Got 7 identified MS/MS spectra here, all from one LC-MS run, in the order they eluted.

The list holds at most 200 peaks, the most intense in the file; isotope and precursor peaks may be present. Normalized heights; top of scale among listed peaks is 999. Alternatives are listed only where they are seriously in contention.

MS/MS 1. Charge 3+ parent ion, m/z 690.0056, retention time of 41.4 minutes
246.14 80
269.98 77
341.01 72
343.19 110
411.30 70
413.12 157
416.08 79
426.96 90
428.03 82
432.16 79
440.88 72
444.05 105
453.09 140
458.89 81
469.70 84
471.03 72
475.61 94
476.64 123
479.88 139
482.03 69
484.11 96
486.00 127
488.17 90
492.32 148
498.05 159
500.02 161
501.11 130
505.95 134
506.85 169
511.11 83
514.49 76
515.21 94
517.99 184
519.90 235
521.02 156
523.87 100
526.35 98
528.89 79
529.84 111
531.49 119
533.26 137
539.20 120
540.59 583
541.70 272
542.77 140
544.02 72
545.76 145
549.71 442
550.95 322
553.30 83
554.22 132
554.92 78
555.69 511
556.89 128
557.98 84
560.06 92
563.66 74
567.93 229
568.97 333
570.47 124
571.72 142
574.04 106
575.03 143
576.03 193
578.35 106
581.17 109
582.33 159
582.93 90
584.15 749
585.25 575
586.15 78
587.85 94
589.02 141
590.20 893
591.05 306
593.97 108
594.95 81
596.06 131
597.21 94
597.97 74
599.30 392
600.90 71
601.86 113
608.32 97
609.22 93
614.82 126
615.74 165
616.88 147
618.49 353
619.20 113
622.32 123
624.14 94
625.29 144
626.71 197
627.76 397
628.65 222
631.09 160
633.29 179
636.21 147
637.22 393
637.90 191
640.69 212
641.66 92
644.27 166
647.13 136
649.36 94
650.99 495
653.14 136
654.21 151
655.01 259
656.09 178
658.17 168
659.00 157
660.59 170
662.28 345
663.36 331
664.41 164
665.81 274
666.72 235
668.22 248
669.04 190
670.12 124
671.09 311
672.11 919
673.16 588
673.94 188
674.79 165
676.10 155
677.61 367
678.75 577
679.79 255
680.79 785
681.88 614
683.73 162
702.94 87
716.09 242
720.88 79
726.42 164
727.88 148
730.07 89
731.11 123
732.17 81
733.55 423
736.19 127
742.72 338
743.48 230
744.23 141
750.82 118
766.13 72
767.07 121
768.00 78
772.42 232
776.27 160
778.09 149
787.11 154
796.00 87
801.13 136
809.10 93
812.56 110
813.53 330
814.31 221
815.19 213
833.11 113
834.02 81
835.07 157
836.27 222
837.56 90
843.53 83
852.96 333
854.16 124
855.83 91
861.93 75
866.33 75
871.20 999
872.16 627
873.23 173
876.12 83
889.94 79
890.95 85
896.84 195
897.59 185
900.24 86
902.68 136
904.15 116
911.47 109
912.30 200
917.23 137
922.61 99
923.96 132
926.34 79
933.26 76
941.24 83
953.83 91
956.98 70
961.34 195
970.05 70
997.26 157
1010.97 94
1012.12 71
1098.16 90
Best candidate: C[Carbamidomethyl]DELVEHGASVGETPAAVVK
Reliability: fairly confident
Formula: C87H142N24O32S; Calculated mass: 2066.9943 Da
Assigned peaks:
mz,ion
584.15,y6
549.71,b10++
627.76,b12++
599.30,b11++
662.28,y14++
742.72,b14++
486.00,y10++
246.14,y2

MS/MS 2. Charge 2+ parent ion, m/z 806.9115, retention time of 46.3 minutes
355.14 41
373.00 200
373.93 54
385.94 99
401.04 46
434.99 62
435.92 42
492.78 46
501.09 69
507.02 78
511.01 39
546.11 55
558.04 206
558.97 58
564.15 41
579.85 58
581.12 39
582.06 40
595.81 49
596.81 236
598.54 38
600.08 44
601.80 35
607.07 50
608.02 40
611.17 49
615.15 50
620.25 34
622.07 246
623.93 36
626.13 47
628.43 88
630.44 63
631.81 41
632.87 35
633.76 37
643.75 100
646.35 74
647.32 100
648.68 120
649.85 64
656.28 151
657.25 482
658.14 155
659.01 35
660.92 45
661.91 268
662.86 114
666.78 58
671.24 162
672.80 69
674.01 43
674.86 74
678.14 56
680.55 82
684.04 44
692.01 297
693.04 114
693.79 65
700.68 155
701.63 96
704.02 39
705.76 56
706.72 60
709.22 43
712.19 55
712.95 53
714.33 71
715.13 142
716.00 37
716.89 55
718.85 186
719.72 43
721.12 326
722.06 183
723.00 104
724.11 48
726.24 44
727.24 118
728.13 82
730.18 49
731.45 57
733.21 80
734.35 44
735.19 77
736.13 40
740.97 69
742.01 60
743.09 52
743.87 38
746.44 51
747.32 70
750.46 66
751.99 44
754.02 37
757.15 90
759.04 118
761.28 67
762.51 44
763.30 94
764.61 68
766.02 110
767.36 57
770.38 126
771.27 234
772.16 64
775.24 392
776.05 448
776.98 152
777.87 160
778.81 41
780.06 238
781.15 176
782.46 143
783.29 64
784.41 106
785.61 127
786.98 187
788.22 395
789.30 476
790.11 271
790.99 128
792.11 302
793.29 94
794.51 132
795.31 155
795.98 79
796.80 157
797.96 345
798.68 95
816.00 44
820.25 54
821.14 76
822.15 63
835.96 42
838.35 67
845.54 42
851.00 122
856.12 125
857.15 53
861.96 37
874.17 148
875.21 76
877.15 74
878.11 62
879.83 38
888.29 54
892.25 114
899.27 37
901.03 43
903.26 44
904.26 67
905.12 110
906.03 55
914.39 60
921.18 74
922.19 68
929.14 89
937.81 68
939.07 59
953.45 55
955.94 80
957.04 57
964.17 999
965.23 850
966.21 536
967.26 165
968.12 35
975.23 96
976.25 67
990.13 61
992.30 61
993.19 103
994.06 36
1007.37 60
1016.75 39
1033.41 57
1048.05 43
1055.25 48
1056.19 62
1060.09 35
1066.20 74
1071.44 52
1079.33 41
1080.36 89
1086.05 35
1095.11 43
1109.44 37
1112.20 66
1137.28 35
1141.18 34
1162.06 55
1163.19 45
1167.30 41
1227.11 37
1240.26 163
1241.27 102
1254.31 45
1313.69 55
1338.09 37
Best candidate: LVFSSSATVYGQPEK
Reliability: fairly confident
Formula: C73H113N17O24; Calculated mass: 1611.8144 Da
Assigned peaks:
mz,ion
775.24,b8-H2O
797.96,precursor-H2O++
721.12,y6
558.04,y5
373.00,y3
722.06,y6 isotope
1240.26,b12
700.68,y13++
892.25,b9
1241.27,b12 isotope
501.09,y4
992.30,y9
558.97,y5 isotope
820.25,y7
373.93,y3 isotope
1055.25,b10
1079.33,y10

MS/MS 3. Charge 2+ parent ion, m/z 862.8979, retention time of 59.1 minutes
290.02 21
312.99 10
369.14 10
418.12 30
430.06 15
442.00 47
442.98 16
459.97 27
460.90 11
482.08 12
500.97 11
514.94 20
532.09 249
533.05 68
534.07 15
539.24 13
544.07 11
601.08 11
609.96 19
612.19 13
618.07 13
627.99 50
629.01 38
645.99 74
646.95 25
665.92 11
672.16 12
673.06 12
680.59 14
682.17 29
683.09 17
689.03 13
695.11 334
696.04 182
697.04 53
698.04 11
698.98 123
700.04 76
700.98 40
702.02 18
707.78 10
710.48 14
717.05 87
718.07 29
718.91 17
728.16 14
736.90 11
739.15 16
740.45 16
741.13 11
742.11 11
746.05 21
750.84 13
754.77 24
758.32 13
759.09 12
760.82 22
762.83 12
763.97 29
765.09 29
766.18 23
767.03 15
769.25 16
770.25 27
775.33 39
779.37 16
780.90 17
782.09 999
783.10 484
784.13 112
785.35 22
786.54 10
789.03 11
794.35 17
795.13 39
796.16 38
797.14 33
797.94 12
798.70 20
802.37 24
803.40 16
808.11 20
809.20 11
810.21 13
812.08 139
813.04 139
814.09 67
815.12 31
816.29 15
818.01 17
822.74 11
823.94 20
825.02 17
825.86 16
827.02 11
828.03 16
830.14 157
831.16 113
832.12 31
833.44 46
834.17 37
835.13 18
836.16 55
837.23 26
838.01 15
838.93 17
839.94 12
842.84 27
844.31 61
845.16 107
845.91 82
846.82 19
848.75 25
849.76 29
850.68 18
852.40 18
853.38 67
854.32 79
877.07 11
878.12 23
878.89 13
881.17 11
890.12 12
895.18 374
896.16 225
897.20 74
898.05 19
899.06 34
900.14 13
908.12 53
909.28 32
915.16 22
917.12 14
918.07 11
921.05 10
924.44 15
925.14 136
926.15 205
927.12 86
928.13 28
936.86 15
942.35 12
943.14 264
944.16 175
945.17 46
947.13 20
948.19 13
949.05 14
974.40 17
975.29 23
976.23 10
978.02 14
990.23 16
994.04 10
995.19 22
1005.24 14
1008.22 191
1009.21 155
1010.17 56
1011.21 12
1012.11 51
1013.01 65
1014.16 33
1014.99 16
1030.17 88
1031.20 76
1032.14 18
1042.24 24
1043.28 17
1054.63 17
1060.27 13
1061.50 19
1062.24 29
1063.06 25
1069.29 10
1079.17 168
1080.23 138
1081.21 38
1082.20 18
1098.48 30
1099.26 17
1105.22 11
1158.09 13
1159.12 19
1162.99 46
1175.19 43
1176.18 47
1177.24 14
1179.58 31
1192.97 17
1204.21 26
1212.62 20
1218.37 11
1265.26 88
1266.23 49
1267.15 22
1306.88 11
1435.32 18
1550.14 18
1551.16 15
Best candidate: ESNEWALLSYNQDR
Reliability: confident
Formula: C74H109N21O27; Calculated mass: 1723.7802 Da
Assigned peaks:
mz,ion
782.09,y6
783.10,y6 isotope
895.18,y7
695.11,y5
943.14,b8
532.09,y4
896.16,y7 isotope
926.15,b8-NH3
1008.22,y8
696.04,y5 isotope
944.16,b8 isotope
1079.17,y9
830.14,b7
1009.21,y8 isotope
812.08,b7-H2O
813.04,b7-NH3
1080.23,y9 isotope
925.14,b8-H2O
698.98,b6-H2O
1265.26,y10
1030.17,b9
717.05,b6
927.12,b8-NH3 isotope
645.99,b5
533.05,y4 isotope
814.09,b7-NH3 isotope
627.99,b5-H2O
1266.23,y10 isotope
442.00,b4-H2O
418.12,y3
765.09,y6-NH3
1062.24,y9-NH3
718.07,b6 isotope
459.97,b4
646.95,b5 isotope
878.12,y7-NH3
290.02,y2
514.94,y4-NH3
460.90,b4 isotope

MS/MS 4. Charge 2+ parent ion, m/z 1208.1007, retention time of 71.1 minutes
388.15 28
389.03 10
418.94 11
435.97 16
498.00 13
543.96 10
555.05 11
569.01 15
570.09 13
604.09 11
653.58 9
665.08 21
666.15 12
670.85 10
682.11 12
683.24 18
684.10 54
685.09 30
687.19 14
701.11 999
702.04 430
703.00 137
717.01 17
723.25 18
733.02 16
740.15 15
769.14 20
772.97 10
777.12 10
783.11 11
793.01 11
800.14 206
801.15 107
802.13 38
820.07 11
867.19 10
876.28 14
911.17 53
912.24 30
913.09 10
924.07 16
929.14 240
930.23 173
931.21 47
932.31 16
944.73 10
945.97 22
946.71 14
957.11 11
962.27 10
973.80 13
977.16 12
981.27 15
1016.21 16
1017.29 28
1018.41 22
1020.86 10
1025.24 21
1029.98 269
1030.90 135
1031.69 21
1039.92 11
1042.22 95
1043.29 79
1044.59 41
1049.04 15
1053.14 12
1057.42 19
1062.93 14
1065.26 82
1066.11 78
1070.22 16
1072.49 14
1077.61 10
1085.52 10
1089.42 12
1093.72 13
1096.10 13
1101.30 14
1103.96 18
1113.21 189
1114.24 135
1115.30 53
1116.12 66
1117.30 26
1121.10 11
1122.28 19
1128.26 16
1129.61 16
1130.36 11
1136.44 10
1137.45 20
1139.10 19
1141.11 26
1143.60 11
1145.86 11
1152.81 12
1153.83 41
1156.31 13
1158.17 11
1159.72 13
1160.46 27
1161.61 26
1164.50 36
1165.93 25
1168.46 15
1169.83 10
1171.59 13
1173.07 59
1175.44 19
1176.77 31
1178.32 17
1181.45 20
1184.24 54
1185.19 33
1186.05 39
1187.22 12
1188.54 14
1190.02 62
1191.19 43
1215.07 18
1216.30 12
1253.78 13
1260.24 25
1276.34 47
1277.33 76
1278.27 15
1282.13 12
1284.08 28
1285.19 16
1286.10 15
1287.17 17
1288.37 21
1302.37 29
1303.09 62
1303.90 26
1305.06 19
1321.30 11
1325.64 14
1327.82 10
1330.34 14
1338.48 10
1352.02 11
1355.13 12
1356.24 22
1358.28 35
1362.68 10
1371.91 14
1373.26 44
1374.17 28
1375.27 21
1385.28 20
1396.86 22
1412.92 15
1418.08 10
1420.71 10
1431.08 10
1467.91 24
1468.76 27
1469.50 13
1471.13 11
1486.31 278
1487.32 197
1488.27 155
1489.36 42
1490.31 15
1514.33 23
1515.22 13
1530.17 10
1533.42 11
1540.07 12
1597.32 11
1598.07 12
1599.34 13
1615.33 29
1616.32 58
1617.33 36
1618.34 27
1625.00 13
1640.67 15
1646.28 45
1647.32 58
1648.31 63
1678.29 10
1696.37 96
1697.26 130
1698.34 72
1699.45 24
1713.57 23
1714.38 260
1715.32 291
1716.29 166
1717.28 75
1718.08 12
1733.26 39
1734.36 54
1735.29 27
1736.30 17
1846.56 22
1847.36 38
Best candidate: SPTAPDLSC[Carbamidomethyl]PLYAIEVPSEVNR
Reliability: confident
Formula: C105H167N27O36S; Calculated mass: 2414.1788 Da
Assigned peaks:
mz,ion
701.11,y6
702.04,y6 isotope
1715.32,b16 isotope
1486.31,b14 or y13
1029.98,y18++
1714.38,b16
929.14,b9 or y8
800.14,y7
1113.21,y10
1114.24,y10 isotope
801.15,y7 isotope
1696.37,b16-H2O
1042.22,y9
1065.26,y19++
1043.29,y9 isotope
684.10,y6-NH3
1276.34,y11
1373.26,b13
685.09,y6-NH3 isotope
1302.37,b12
1615.33,b15
1374.17,b13 isotope
1846.56,y16
1025.24,y9-NH3

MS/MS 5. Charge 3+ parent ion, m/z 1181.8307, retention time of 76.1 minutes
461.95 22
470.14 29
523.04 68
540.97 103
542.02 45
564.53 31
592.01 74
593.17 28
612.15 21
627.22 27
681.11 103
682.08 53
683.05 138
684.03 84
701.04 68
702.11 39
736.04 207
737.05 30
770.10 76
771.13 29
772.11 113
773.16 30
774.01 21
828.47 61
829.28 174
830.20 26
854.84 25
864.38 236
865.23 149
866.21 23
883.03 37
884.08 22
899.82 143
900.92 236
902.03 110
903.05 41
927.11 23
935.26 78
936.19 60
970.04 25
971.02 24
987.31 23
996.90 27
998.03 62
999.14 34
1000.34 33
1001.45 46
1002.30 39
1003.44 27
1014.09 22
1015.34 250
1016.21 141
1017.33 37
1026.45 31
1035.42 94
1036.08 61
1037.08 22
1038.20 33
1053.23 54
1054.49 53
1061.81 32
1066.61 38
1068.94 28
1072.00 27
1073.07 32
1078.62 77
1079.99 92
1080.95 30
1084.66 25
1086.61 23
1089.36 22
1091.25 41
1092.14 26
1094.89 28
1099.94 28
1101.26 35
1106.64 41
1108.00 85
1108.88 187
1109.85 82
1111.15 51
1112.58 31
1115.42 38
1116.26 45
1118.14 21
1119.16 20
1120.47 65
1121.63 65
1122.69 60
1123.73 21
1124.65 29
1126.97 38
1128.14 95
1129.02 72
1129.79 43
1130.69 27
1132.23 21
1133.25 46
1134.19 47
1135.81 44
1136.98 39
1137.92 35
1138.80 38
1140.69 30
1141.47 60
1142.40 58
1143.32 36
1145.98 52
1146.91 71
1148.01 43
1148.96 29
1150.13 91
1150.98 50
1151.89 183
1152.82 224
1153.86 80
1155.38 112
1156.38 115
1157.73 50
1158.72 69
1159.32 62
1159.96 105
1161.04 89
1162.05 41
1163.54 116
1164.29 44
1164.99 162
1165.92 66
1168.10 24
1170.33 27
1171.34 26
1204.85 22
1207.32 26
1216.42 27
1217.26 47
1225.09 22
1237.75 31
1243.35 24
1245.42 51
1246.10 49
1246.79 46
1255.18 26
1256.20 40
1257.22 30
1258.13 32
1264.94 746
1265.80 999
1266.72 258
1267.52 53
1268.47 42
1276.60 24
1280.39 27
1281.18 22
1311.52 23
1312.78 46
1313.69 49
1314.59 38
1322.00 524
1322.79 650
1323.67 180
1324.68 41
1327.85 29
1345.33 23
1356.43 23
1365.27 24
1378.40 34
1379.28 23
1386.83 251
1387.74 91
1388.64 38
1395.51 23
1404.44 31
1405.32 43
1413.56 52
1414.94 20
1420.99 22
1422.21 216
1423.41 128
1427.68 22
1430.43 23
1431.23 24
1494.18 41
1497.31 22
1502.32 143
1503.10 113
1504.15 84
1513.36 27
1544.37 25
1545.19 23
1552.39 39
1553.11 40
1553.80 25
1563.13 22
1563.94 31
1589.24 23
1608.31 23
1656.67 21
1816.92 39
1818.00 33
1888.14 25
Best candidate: [Gln->pyro-Glu]-QAQETC[Carbamidomethyl]AENPESGEC[Carbamidomethyl]AAAWDEVEEVSAAASHAR
Reliability: confident
Formula: C143H215N43O59S2; Calculated mass: 3542.4587 Da
Assigned peaks:
mz,ion
1264.94,y24++
1322.00,y25++
1386.83,y26++
1015.34,y19++ or b9
900.92,b8
864.38,y16++ or b16-H2O++
1422.21,y27++ or b26-H2O++
1108.88,y21++
1151.89,y22++
899.82,y17++ or b17-H2O++
1502.32,y28++ or b28++
683.05,y7 or b6-H2O
772.11,b7
902.03,b8 isotope
540.97,y5 or b5
1035.42,y29+++
1079.99,y20++
1150.13,b21-H2O++
770.10,y8
701.04,b6
702.11,b6 isotope
773.16,b7 isotope
771.13,y8 isotope
612.15,y6

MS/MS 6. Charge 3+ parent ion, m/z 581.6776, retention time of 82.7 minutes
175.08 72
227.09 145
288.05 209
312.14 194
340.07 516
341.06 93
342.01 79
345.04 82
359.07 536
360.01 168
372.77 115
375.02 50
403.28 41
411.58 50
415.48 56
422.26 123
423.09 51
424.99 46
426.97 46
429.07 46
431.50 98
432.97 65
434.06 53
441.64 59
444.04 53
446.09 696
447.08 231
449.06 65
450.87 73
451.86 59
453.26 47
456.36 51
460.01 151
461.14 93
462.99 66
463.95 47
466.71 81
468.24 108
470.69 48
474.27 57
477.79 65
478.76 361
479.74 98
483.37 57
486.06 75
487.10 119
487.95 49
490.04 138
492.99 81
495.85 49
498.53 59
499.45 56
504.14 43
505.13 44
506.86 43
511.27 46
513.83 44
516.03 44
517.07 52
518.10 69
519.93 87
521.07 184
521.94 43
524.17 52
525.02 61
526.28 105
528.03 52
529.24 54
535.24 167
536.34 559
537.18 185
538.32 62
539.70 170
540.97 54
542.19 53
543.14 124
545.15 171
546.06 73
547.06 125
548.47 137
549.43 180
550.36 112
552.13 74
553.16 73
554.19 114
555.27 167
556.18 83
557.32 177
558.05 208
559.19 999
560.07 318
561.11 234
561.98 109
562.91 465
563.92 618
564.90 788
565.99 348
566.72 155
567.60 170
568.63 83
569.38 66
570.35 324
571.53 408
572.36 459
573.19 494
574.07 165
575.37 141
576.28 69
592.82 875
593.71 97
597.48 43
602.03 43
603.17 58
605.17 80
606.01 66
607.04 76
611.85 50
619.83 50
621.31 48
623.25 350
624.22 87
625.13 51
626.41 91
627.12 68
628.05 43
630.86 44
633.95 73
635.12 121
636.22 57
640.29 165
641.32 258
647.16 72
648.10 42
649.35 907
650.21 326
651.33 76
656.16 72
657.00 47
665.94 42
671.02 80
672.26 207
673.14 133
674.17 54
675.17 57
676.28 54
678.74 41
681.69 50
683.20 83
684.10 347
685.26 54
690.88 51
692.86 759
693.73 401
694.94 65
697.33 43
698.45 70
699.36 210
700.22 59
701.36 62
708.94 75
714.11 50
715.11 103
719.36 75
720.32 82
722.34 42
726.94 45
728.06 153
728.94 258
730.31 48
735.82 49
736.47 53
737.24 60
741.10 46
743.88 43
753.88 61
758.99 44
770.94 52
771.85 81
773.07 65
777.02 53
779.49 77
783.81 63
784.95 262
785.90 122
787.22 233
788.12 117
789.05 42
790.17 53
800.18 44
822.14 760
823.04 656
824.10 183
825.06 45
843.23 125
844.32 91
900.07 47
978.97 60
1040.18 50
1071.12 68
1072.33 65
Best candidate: VHIPEAPVLDIISALR
Reliability: confident
Formula: C80H135N21O22; Calculated mass: 1742.0091 Da
Assigned peaks:
mz,ion
559.19,y5
649.35,b12++ or y12++
592.82,b11++
822.14,y15++
692.86,b13++
446.09,y4
536.34,b10++
359.07,y3
478.76,b9++
560.07,y5 isotope
784.95,b15++
787.22,y7
288.05,y2
672.26,y6
360.01,y3 isotope
843.23,b8
422.26,b8++
788.12,y7 isotope
372.77,b7++
647.16,b6
175.08,y1

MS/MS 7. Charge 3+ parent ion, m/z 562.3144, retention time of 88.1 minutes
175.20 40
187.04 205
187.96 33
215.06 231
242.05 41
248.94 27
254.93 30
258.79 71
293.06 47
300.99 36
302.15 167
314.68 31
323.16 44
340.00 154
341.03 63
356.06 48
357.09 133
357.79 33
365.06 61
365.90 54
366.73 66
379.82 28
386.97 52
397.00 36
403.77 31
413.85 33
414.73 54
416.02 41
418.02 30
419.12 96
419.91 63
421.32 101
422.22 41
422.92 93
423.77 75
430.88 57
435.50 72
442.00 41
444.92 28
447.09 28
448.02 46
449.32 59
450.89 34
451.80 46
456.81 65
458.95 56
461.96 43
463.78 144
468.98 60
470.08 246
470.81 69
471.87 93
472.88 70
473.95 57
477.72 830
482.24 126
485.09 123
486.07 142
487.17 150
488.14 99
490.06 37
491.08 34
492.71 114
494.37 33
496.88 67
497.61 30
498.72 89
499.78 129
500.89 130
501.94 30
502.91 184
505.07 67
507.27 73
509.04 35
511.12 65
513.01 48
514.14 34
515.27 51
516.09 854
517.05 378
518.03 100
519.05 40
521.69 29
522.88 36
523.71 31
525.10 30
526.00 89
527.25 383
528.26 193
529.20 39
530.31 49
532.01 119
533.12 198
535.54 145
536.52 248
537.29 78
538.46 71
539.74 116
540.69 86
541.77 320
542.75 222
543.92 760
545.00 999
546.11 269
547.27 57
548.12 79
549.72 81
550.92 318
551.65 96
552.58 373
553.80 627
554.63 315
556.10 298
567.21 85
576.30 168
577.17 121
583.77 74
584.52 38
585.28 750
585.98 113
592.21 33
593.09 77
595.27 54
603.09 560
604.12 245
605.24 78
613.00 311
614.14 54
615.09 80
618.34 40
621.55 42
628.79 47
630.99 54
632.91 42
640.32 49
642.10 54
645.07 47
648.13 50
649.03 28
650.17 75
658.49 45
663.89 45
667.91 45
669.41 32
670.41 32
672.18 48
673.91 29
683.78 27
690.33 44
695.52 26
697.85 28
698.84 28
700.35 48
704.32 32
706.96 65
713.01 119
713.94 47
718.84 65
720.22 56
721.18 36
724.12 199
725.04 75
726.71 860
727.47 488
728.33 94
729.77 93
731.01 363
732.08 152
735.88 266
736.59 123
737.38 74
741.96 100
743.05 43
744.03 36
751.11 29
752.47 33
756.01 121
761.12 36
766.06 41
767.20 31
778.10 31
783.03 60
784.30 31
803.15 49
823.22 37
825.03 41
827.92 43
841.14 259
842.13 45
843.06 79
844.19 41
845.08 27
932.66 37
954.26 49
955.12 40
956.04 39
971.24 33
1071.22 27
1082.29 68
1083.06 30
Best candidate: TLGDLIEVLQSPPFR
Reliability: confident
Formula: C77H125N19O23; Calculated mass: 1683.9196 Da
Assigned peaks:
mz,ion
516.09,y4
477.72,b9++
585.28,b11++
603.09,y5
517.05,y4 isotope
731.01,y6
541.77,b10++
613.00,b6
556.10,precursor-H2O+++
735.88,y13++
841.14,b8
536.52,y9++
604.12,y5 isotope
215.06,b2
576.30,b11-H2O++
302.15,y5++
732.08,y6 isotope
756.01,b14++
421.32,b8++
741.96,b7
419.12,y3
1082.29,b10
614.14,b6 isotope
386.97,b4
954.26,b9
842.13,b8 isotope
743.05,b7 isotope

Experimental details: Proteolytic enzyme: trypsin. Frag. method: CID. Low-resolution MS/MS; allow 0.5 m/z on fragment masses.